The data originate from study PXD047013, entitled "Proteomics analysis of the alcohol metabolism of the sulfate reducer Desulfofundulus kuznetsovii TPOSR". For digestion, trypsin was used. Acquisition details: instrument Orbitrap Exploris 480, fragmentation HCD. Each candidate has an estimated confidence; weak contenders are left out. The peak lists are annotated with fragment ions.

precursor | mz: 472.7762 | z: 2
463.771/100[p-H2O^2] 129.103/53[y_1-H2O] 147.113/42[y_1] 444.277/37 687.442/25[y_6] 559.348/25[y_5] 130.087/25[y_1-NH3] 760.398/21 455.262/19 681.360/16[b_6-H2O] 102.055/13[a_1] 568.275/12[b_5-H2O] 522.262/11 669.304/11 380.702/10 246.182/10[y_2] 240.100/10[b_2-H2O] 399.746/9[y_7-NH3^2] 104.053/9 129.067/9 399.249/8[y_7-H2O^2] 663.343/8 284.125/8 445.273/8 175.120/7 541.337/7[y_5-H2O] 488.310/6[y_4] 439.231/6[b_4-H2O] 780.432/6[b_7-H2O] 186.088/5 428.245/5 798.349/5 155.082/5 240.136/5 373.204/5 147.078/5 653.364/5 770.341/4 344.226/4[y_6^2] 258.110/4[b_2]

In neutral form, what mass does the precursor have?
Mass (neutral) 943.538 Da, computed as (m/z − 1.00728) × 2.

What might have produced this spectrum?
EQKAELVK (confident, 99%)